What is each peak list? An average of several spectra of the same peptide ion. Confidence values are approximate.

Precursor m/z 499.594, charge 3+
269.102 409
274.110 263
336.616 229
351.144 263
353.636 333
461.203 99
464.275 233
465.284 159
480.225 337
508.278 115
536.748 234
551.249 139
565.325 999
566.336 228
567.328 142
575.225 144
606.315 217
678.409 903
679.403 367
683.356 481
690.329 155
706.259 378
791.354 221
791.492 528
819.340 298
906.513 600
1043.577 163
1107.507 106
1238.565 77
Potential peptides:
1. MHANHN[Deamidated]LITGFLK	0.98
Bond coverage: 8 of 12
Order not fixed by the main ion series: A3-N4, G10-K13
Explained peaks:
ion	m/z
y5	565.325
y6	678.409
y8	906.513
y7	791.492
y12^2	683.356
b2	269.102
b6	706.259
y6 13C	679.403
b6^2	353.636
b7	819.340
b10-H2O^2	536.748
y4	464.275
y5 13C	566.336
a7	791.354
y11-NH3^2	606.315
y9	1043.577

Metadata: In terms of species, the sample is from Zea mays. Spectra were acquired by CID fragmentation.